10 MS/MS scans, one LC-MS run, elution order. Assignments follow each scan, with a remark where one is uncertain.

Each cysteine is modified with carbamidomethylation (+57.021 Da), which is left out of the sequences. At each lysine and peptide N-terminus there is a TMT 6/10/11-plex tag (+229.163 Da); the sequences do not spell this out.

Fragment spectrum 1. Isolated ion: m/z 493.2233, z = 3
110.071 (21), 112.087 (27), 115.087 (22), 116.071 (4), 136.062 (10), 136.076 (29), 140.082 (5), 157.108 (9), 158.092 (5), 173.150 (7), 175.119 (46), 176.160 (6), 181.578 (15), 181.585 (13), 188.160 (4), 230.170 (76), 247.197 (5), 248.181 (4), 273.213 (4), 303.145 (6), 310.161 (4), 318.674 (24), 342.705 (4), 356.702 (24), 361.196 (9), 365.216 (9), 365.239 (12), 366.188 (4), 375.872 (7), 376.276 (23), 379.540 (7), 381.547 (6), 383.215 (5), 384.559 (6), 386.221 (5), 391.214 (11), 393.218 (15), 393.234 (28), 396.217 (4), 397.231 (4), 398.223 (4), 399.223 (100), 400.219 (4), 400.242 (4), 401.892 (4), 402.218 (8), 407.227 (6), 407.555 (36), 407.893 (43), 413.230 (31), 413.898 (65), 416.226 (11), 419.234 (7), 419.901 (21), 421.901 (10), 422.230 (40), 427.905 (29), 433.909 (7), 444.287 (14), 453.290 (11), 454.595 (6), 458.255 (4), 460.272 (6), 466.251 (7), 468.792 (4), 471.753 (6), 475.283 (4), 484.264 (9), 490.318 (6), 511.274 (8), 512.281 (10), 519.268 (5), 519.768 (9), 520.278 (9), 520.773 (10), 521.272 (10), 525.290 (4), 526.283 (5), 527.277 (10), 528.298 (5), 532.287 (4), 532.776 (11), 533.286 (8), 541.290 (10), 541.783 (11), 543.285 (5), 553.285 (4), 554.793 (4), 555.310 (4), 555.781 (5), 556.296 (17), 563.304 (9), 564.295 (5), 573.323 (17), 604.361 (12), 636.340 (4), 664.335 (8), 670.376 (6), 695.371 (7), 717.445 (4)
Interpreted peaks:
112.087: R-NH3 immonium
136.076: Y immonium
157.108: y1-H2O
158.092: y1-NH3
175.119: y1
230.170: cleaved tag
356.702: b3²⁺
365.239: a1
391.214: b4-H3PO4²⁺
393.234: b1
400.242: y3-H3PO4
528.298: a2
556.296: b2
695.371: b3-NH3
Best hit: YYRS[+79.9663]TS[+79.9663]RR [45%]; else YYRST[+79.9663]S[+79.9663]RR [35%]; else YYRS[+79.9663]T[+79.9663]SRR [5%]

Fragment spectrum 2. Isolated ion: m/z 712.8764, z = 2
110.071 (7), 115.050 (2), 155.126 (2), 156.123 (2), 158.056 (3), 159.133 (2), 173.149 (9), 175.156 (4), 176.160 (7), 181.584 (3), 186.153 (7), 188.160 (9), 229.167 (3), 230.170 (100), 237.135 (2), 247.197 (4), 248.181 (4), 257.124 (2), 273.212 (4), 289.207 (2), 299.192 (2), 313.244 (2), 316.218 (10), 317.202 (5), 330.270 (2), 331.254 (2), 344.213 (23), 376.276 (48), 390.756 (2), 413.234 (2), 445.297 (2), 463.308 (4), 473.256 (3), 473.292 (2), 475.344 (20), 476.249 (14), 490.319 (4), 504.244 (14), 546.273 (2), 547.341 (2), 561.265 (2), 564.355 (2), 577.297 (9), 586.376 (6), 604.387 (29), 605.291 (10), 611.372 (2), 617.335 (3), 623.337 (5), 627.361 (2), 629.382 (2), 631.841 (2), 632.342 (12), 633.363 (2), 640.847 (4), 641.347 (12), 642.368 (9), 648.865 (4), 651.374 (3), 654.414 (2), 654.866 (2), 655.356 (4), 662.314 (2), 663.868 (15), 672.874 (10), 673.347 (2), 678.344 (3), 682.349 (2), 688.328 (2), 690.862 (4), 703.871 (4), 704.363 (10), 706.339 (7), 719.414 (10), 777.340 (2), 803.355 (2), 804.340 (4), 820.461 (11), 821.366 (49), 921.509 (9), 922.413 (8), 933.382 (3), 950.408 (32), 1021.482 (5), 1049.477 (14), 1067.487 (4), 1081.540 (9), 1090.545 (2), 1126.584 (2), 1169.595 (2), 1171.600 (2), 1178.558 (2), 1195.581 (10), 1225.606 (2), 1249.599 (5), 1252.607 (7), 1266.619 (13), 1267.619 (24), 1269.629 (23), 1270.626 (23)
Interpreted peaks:
230.170: cleaved tag
316.218: a1
344.213: b1
376.276: y1
475.344: y2
476.249: a2
504.244: b2
577.297: a3
586.376: y3-H2O
604.387: y3
605.291: b3
678.344: a4
688.328: b4-H2O
703.871: p-H2O²⁺
704.363: p-NH3²⁺
706.339: b4
719.414: y4
803.355: b5-H2O
804.340: b5-NH3
820.461: y5
821.366: b5
921.509: y6
922.413: a6
933.382: b6-NH3
950.408: b6
1021.482: a7
1049.477: b7
1081.540: y7
Best hit: NCTTDEVK [99%]

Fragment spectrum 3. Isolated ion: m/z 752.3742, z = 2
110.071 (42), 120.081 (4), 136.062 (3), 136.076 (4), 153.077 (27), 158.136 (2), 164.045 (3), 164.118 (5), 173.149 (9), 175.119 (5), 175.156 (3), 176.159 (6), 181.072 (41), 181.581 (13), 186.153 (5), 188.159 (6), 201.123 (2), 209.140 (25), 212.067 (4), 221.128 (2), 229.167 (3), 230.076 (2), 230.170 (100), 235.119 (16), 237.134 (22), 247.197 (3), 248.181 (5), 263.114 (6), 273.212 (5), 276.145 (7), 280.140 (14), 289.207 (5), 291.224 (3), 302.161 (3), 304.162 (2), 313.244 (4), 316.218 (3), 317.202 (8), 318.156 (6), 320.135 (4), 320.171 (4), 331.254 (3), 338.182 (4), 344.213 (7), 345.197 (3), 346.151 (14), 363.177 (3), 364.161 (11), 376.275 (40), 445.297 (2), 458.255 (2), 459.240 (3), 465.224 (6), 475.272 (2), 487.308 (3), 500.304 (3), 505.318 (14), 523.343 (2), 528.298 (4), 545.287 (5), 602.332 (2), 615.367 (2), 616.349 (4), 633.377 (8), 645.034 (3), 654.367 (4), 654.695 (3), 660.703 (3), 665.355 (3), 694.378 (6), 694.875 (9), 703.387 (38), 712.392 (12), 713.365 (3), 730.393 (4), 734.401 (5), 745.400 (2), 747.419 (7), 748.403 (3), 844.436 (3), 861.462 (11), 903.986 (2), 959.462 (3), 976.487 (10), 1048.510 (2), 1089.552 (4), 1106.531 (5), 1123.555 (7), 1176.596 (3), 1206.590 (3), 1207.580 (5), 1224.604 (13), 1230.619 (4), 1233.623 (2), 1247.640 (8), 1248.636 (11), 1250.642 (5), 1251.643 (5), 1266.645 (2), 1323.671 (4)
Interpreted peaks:
230.170: cleaved tag
316.218: a1
344.213: b1
376.275: y1
445.297: y2-H3PO4
458.255: b2
545.287: b3
703.387: p-H3PO4²⁺
745.400: b5
748.403: y5-H3PO4
959.462: y6
Best hit: NNSISSES[+79.9663]K [65%]; else NNSISS[+79.9663]ESK [20%]

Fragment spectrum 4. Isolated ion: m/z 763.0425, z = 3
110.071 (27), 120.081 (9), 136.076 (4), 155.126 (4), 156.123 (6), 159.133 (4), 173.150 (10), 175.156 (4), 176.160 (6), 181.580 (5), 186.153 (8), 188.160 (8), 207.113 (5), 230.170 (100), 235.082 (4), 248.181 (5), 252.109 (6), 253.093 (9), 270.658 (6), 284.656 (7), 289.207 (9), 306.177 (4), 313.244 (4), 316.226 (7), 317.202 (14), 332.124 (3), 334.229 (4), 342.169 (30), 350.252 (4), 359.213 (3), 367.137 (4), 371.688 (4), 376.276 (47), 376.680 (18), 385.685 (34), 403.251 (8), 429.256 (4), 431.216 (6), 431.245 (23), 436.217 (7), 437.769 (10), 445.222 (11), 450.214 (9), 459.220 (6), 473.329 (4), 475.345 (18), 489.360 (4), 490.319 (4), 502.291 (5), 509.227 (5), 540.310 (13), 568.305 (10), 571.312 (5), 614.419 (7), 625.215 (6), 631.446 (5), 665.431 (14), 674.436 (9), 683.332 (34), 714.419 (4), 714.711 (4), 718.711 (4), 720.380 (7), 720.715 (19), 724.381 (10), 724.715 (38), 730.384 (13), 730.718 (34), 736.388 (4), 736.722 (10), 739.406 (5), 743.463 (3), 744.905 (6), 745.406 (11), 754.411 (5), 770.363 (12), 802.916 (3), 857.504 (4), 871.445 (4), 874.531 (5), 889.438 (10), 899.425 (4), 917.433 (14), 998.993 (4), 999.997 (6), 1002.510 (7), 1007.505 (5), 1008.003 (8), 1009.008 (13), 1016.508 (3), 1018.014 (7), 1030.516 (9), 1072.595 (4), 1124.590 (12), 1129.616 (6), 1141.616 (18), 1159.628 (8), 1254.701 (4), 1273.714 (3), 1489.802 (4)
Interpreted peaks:
110.071: H immonium
120.081: F immonium
230.170: cleaved tag
252.109: internal NH
253.093: internal HD
284.656: b3²⁺
289.207: a1
316.226: y3²⁺
317.202: b1
342.169: b4²⁺
367.137: internal NHD
376.276: y1
376.680: b5-H2O²⁺
385.685: b5²⁺
403.251: a2
429.256: y5-NH3²⁺
431.245: b2
437.769: y5²⁺
450.214: b6-H2O²⁺
459.220: b6²⁺
475.345: y2
502.291: y6²⁺
540.310: a3
568.305: b3
614.419: y3-NH3
631.446: y3
683.332: b4
730.384: p-H3PO4³⁺
743.463: y4-NH3
770.363: b5
857.504: y5-NH3
874.531: y5
889.438: a6
899.425: b6-H2O
917.433: b6
1030.516: b7
1072.595: y7-H3PO4
1159.628: y8-H3PO4
Best hit: SNHDSFISS[+79.9663]ENERVK [85%]; else SNHDSFIS[+79.9663]SENERVK [15%]

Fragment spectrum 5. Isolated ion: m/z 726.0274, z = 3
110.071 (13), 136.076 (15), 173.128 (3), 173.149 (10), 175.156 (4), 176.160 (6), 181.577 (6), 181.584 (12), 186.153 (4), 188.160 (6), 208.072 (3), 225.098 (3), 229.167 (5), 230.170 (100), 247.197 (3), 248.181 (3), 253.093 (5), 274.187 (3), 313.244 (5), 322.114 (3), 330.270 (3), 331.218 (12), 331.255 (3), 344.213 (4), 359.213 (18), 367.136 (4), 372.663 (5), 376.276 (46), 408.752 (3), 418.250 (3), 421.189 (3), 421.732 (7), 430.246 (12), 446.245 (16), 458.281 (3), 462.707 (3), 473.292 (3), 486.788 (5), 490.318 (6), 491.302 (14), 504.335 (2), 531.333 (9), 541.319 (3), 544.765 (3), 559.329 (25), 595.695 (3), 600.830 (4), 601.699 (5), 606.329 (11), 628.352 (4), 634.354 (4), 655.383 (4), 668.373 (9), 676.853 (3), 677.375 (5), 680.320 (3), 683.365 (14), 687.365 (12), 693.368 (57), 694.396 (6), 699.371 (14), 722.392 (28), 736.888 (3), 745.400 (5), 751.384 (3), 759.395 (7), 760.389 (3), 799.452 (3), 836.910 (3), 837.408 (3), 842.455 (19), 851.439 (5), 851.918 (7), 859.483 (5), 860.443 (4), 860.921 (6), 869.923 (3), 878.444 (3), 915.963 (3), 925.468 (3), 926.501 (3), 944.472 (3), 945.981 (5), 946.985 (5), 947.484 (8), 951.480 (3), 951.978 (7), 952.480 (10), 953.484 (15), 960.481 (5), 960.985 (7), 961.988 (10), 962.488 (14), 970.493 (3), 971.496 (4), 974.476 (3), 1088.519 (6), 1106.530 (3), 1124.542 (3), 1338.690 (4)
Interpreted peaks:
136.076: Y immonium
230.170: cleaved tag
331.218: a1
359.213: b1
376.276: y1
418.250: a2
421.732: y5-NH3²⁺
430.246: y5²⁺
446.245: b2
473.292: y2-H2O
486.788: y6²⁺
491.302: y2
531.333: a3
541.319: b3-H2O
559.329: b3
600.830: y8²⁺
606.329: y3
693.368: p-H3PO4³⁺
694.396: a4
722.392: b4
736.888: b11-H3PO4²⁺
745.400: y4-NH3
760.389: y11-H3PO4²⁺
842.455: y5-NH3
851.918: b13-H3PO4²⁺
859.483: y5
860.443: y13-H3PO4²⁺
878.444: b6-H3PO4
1106.530: b8-H3PO4
Best hit: ESLYSS[+79.9663]NNLPRDDK [50%]; else ESLYS[+79.9663]SNNLPRDDK [50%]

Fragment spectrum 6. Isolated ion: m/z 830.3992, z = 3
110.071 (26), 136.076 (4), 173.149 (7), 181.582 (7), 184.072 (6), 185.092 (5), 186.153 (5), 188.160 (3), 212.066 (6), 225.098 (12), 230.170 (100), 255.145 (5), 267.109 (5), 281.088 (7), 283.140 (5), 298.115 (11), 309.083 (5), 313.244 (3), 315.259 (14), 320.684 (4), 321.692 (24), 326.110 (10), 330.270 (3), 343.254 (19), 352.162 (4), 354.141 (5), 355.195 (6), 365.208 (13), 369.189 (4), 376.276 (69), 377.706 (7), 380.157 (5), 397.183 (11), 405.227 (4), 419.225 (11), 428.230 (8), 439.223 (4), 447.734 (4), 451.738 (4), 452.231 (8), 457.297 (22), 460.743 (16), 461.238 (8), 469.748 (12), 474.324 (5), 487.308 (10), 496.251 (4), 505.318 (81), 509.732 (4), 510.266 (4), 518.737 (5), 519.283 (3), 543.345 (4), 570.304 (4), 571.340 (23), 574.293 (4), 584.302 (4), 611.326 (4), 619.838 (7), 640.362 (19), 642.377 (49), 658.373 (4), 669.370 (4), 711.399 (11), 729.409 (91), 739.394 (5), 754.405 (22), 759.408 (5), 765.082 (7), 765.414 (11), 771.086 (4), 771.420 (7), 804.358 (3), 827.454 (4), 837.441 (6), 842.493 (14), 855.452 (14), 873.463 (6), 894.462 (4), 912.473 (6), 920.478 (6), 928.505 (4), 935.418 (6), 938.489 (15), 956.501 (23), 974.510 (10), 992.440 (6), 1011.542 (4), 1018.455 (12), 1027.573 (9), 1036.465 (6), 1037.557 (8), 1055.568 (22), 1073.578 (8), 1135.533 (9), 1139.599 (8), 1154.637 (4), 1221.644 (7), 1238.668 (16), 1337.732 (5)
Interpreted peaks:
110.071: H immonium
225.098: internal SH
230.170: cleaved tag
267.109: internal HE
315.259: a1
321.692: y3²⁺
343.254: b1
354.141: internal SHE
365.208: y4²⁺
376.276: y1
457.297: b2
487.308: y2-H2O
505.318: y2
543.345: a3
570.304: y8-H3PO4²⁺
571.340: b3
619.838: y9-H3PO4²⁺
640.362: b4-H3PO4
642.377: y3
669.370: y10-H3PO4²⁺
711.399: y4-H2O
729.409: y4
754.405: b5-H3PO4
842.493: y5
855.452: b6-H3PO4
935.418: b6-H2O
956.501: b7-H3PO4
1036.465: b7-H2O
1055.568: b8-H3PO4
1135.533: b8-H2O
1139.599: y8-H3PO4
1154.637: b9-H3PO4
1238.668: y9-H3PO4
1337.732: y10-H3PO4
Best hit: INNS[+79.9663]NTTVVS[+79.9663]NNISHEK [95%]

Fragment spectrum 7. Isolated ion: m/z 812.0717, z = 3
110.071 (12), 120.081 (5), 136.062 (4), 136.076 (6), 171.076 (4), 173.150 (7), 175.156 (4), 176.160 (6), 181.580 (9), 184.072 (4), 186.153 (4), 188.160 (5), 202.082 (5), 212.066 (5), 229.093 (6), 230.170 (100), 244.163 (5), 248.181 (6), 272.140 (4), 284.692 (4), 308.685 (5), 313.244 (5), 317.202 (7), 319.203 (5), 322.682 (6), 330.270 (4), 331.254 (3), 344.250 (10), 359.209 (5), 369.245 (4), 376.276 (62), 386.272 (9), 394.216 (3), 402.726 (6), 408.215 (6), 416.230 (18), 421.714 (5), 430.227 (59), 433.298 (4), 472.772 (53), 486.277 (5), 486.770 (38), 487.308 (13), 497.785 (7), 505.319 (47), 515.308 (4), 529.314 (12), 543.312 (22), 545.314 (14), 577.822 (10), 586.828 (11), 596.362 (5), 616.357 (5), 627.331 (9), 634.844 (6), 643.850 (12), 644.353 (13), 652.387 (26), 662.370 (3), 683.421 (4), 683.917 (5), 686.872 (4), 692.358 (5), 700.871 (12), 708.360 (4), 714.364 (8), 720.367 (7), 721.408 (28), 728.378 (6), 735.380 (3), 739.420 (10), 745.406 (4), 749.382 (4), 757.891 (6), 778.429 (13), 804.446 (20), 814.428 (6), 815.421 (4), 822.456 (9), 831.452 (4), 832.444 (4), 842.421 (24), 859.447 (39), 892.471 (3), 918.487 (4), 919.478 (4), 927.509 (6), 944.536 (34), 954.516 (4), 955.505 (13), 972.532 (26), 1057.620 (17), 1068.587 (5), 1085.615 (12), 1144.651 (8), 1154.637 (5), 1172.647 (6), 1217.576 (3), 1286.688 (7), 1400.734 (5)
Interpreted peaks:
120.081: F immonium
184.072: internal SN-H2O
202.082: internal SN
229.093: internal NN
230.170: cleaved tag
322.682: b3²⁺
376.276: y1
386.272: b1
421.714: b5-NH3²⁺
430.227: b5²⁺
486.770: b6²⁺
487.308: y2-H2O
505.319: y2
543.312: b7²⁺
577.822: b8-H2O²⁺
586.828: b8²⁺
616.357: a3
627.331: b3-NH3
634.844: b9-H2O²⁺
643.850: b9²⁺
644.353: b3
652.387: y3
692.358: b10-NH3²⁺
700.871: b10²⁺
721.408: y4-H2O
728.378: b4-NH3
739.420: y4
745.406: b4
749.382: b11-NH3²⁺
757.891: b11²⁺
822.456: y5-H3PO4
831.452: a5
842.421: b5-NH3
859.447: b5
944.536: a6
954.516: b6-H2O
955.505: b6-NH3
972.532: b6
1057.620: a7
1068.587: b7-NH3
1085.615: b7
1144.651: a8
1154.637: b8-H2O
1172.647: b8
1286.688: b9
1400.734: b10
Best hit: REETNLLSNNNT[+79.9663]SFEK [65%]; else REETNLLSNNNTS[+79.9663]FEK [35%]

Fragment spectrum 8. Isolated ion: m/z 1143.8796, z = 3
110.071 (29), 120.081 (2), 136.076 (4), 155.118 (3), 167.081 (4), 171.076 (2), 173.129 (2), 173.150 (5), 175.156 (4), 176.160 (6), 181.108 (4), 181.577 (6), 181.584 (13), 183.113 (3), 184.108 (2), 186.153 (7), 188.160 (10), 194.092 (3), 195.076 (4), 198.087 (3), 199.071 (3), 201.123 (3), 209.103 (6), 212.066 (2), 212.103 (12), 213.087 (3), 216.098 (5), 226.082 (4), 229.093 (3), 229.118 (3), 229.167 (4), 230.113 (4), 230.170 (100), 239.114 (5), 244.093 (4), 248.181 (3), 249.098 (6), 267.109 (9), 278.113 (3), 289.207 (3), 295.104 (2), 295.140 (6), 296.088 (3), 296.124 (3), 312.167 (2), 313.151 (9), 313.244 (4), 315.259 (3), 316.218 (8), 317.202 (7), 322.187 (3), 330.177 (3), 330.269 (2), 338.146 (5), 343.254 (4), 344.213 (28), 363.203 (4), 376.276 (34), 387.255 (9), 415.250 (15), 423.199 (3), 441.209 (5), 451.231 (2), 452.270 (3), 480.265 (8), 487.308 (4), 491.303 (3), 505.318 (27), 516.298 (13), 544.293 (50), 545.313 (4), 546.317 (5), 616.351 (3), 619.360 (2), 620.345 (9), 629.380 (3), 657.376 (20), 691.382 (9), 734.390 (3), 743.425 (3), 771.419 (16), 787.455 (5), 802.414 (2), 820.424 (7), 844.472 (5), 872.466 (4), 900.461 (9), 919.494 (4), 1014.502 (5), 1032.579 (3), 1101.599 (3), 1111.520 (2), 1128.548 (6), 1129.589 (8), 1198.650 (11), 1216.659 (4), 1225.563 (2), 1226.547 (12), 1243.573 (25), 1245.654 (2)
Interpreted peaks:
110.071: H immonium
181.108: internal AH-CO
184.108: internal PN-CO
198.087: internal NT-H2O
201.123: internal VE-CO
209.103: internal AH
212.103: internal PN
213.087: internal DP
216.098: internal NT
226.082: internal NE-H2O
229.093: internal NN
229.118: internal VE
230.113: internal TQ
230.170: cleaved tag
239.114: internal HE-CO
244.093: internal NE
249.098: internal HE-H2O
267.109: internal HE
295.140: internal PNT-H2O
313.151: internal PNT
316.218: a1
322.187: internal LAH
338.146: internal AHE
344.213: b1
376.276: y1
387.255: a2
415.250: b2
441.209: internal PNTQ
451.231: internal LAHE
487.308: y2-H2O
505.318: y2
516.298: a3
544.293: b3
620.345: y3
629.380: a4
657.376: b4
691.382: y4
743.425: a5
771.419: b5
802.414: y5-H2O
820.424: y5
872.466: a6
900.461: b6
919.494: y6
1014.502: b7
1032.579: y7
1101.599: y8-H3PO4
1111.520: b8-NH3
1128.548: b8
1198.650: y9-H3PO4
1225.563: b9-H2O
1226.547: b9-NH3
1243.573: b9
Best hit: NAEINENNDPNTQLAHEPS[+79.9663]IVEADEK [75%]; else NAEINENNDPNT[+79.9663]QLAHEPSIVEADEK [20%]

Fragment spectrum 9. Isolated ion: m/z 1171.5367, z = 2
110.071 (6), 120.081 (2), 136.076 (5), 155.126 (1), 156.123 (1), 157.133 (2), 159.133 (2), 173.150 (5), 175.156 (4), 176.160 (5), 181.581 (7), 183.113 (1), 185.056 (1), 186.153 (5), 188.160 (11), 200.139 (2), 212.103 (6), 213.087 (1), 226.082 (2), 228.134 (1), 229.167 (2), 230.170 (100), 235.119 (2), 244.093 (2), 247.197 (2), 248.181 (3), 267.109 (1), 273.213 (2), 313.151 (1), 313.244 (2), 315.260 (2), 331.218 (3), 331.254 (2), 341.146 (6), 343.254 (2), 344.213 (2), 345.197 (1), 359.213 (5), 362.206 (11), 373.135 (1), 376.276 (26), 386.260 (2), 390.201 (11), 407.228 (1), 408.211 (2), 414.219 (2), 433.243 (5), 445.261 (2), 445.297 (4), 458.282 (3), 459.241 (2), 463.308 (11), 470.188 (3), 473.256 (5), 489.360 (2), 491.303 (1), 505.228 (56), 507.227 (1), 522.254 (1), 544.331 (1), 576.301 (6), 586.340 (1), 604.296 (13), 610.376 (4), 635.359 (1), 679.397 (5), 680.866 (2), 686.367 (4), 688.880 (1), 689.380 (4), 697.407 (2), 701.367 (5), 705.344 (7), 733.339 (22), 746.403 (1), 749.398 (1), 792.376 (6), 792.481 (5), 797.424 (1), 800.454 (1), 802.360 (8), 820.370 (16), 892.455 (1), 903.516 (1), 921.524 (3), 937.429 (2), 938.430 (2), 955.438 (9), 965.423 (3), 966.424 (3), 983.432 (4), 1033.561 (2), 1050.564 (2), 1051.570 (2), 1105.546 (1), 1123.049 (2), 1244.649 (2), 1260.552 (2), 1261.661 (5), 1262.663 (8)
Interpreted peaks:
120.081: F immonium
136.076: Y immonium
212.103: internal PN
226.082: internal NE-H2O
230.170: cleaved tag
244.093: internal NE
341.146: internal PNE
362.206: a1
373.135: internal NEE
376.276: y1
390.201: b1
445.297: y2-H2O
463.308: y2
470.188: internal PNEE
505.228: b2
576.301: a3
604.296: b3
610.376: y3
679.397: y4-H3PO4
705.344: a4
733.339: b4
792.376: a5
792.481: y5-H3PO4
802.360: b5-H2O
820.370: b5
921.524: y6-H3PO4
955.438: a6
965.423: b6-H2O
966.424: b6-H2O 13C
983.432: b6
1050.564: y7-H3PO4
1261.661: y9-H3PO4
Best hit: CDVESYPNEELS[+79.9663]FSK [99%]

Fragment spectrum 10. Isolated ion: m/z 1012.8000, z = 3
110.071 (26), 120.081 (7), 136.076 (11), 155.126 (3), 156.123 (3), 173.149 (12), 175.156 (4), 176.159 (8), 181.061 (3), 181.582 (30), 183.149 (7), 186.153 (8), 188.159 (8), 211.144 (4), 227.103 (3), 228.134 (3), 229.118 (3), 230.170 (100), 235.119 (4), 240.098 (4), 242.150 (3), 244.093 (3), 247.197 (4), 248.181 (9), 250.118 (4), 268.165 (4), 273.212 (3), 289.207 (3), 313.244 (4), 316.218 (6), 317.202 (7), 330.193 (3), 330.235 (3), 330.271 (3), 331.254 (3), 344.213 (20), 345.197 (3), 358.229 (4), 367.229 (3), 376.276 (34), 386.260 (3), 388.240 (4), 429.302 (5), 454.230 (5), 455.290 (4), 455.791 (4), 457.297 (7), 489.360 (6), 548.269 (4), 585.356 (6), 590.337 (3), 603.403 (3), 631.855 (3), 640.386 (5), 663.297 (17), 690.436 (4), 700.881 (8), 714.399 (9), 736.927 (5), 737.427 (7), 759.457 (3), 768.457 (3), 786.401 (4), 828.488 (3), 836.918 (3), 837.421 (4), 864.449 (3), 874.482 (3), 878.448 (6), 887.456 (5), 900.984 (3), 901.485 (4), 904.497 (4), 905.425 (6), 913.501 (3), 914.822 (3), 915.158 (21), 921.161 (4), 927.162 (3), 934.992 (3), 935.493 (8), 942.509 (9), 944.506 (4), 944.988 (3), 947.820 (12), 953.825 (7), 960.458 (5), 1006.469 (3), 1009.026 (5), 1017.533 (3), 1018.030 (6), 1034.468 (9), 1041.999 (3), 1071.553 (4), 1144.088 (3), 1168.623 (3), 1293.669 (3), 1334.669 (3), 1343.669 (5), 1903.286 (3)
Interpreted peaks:
120.081: F immonium
230.170: cleaved tag
289.207: a1
317.202: b1
376.276: y1
388.240: b2
489.360: y2
548.269: b3
603.403: y3
663.297: b4
690.436: y4
759.457: y5-H3PO4
836.918: b11-H3PO4²⁺
837.421: b11-H3PO4²⁺ 13C
874.482: y6-H3PO4
905.425: b6
1006.469: a7
1034.468: b7
1168.623: y8-H3PO4
Best hit: SACDLEEPKS[+79.9663]DFFDS[+79.9663]SNIK [95%]

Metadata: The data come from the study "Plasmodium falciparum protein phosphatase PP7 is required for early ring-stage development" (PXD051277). organism=Plasmodium falciparum 3D7. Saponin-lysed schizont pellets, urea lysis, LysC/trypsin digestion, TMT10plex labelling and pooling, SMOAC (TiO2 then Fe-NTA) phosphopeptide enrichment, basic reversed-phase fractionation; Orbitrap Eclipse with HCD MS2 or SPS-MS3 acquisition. Recorded for this sample: strain: 3D7 DiCre PP7-HA:loxP; material: schizonts (saponin-lysed parasite pellet); medium: RPMI 1640 with Albumax II in human erythrocytes; extract: SMOAC phosphopeptide enrichment, basic reversed-phase fractionation; tmt channels: vehicle (DMSO) vs rapamycin-induced PP7 disruption, 5 each; fraction: fraction 4. Protein cleavage by trypsin. Which instrument and fragmentation? Orbitrap Eclipse and HCD.